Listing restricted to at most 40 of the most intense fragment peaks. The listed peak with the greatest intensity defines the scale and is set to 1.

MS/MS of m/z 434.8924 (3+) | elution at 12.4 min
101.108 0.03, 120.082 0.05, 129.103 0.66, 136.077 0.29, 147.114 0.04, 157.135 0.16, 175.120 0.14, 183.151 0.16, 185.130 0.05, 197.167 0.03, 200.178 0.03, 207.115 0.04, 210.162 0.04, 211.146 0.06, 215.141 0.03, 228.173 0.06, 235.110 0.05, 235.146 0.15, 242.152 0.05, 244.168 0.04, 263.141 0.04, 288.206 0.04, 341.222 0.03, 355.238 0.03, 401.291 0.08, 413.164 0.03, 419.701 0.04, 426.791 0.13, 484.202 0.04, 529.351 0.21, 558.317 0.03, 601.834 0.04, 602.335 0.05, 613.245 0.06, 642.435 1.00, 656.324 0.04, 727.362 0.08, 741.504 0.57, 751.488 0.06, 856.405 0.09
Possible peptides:
1. VYAIEATCHAPK | probable
Monoisotopic mass: 1301.6438 Da | Precursor error: +8.9 ppm | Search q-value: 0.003 | From protein: Sterol 24-C-methyltransferase ERG6 (ERG6, P25087) | Species: Saccharomyces cerevisiae | Neutral mass: 1301.655 Da
Marked peaks: 147.114 = y1; 244.168 = y2; 656.324 = y6; 727.362 = y7; 856.405 = y8; 263.141 = b2; 129.103 = y1-H2O; 419.701 = y8-H2O^2+; 235.146 = a2; 101.108 = immonium K; 136.077 = immonium Y

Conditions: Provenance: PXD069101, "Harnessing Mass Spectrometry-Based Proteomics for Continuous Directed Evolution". Species sampled: Saccharomyces cerevisiae. Conditions of this sample: method: nano C18 LC, Orbitrap Fusion DDA, label-free. Digestion of the proteins employed trypsin. Precursors were fragmented using HCD.